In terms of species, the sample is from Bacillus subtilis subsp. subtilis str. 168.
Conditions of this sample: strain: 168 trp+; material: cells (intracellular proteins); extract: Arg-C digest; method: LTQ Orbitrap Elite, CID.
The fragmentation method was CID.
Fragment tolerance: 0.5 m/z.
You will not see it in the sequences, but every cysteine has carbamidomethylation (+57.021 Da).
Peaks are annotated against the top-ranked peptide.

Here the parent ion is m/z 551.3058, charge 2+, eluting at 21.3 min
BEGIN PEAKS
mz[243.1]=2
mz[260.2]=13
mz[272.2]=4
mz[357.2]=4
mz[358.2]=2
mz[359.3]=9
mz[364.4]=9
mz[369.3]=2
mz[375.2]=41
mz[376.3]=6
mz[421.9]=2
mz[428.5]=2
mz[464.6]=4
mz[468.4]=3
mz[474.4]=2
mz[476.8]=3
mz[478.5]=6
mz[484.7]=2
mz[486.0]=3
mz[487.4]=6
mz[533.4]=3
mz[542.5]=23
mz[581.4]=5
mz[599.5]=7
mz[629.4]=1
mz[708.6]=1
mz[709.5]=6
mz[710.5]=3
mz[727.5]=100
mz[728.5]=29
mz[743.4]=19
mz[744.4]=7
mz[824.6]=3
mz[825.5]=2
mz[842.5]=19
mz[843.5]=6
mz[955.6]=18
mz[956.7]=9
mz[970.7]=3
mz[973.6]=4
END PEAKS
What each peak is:
359.3  y_3 +VLK
727.5  y_6 +PRD
364.4  y_6++
842.5  y_7 +D
970.7  y_8 +K
486.0  y_8++
375.2  b_3 +MKD
743.4  b_6 +PRD
955.6  b_8 +VL
709.5  y_6-H2O
476.8  y_8-H2O++
243.1  b_2-NH3
357.2  b_3-H2O
260.2  b_2 or y_2
542.5  precursor-H2O++
376.3  b_3 13C
728.5  y_6 13C
744.4  b_6 13C
843.5  y_7 13C
956.7  b_8 13C
Rank 1: MKDPRDVLK
Confidence: very high
Modified residues: none; Calculated monoisotopic mass: 1100.6012 Da; Precursor mass error: -3.8 ppm; Intensity explained: 84%; Protein match: Large ribosomal subunit protein uL23 (rplW, P42924)